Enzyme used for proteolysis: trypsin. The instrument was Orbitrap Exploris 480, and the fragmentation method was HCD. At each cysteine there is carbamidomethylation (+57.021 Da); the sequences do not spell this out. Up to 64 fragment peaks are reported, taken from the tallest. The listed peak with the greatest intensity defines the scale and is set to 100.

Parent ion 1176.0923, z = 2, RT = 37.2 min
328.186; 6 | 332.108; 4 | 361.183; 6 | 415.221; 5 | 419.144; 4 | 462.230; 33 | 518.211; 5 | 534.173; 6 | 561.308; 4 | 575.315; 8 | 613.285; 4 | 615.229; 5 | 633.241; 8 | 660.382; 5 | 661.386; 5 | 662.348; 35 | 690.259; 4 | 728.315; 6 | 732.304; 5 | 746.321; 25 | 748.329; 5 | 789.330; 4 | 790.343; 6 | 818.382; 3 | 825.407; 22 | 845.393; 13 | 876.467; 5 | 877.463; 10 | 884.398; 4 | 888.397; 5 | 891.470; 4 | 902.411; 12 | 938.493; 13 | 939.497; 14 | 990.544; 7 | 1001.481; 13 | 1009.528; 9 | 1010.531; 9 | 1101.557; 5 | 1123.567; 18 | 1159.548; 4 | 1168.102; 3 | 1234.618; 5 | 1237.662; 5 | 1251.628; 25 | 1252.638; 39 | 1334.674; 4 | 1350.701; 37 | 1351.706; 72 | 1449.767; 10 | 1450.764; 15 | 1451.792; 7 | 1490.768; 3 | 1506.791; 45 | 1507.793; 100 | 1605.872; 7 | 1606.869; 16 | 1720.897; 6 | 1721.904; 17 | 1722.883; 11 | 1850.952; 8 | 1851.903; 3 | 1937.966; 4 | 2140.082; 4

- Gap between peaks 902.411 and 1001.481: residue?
  The separation is 99.070, consistent with valine (V) at residue mass 99.068.

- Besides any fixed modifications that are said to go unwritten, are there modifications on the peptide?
  No, none.

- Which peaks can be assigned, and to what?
  328.186 [b3], 332.108 [internal SED], 361.183 [y3], 415.221 [b4], 419.144 [internal DSSE], 462.230 [y4], 575.315 [y5], 613.285 [b6-H2O], 662.348 [y6], 728.315 [b7-H2O], 746.321 [b7], 825.407 [y7], 845.393 [b8], 884.398 [b9-H2O], 902.411 [b9], 938.493 [y8], 939.497 [y8 iso1], 1001.481 [b10], 1009.528 [y9], 1010.531 [y9 iso1], 1123.567 [y10], 1234.618 [y11-NH3], 1251.628 [y11], 1350.701 [y12], 1449.767 [y13], 1450.764 [y13 iso1], 1506.791 [y14], 1605.872 [y15], 1720.897 [y16]

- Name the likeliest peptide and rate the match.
  1) VIDSSEDVGVVQNALYSITEGR, 99%

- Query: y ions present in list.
  y3, y4, y5, y6, y7, y8, y9, y10, y11, y12, y13, y14, y15 and y16.

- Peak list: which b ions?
  b3, b4, b7, b8, b9 and b10.

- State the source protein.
  Lipoprotein (MXAN_4653, Q1D3F4), residues 209 to 230.

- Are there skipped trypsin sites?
  Missed cleavages: none.